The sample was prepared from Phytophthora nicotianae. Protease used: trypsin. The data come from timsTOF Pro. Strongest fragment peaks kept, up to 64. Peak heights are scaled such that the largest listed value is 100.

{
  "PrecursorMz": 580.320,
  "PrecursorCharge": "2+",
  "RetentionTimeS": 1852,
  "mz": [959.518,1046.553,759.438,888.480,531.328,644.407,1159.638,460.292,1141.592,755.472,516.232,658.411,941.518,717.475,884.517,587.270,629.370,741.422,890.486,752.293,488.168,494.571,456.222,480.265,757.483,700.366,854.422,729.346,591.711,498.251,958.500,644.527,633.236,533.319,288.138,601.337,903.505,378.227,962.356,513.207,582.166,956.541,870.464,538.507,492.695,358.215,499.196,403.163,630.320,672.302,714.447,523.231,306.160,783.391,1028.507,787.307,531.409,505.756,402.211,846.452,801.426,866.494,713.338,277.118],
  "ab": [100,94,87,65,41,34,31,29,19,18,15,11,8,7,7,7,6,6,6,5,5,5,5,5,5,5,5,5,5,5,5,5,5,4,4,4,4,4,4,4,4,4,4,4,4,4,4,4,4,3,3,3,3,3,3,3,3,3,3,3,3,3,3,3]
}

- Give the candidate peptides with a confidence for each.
  - ISAEDLATALR: secure, 99%

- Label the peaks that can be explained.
  460.29 → y4+
480.27 → y9++
516.23 → b5+
531.33 → y5+
644.41 → y6+
741.42 → y7-H2O+
759.44 → y7+
783.39 → b8-H2O+
854.42 → b9-H2O+
870.46 → y8-H2O+
888.48 → y8+
941.52 → y9-H2O+
959.52 → y9+
1046.55 → y10+
1159.64 → precursor+

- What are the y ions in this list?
  y4, y5, y6, y7, y8, y9 and y10.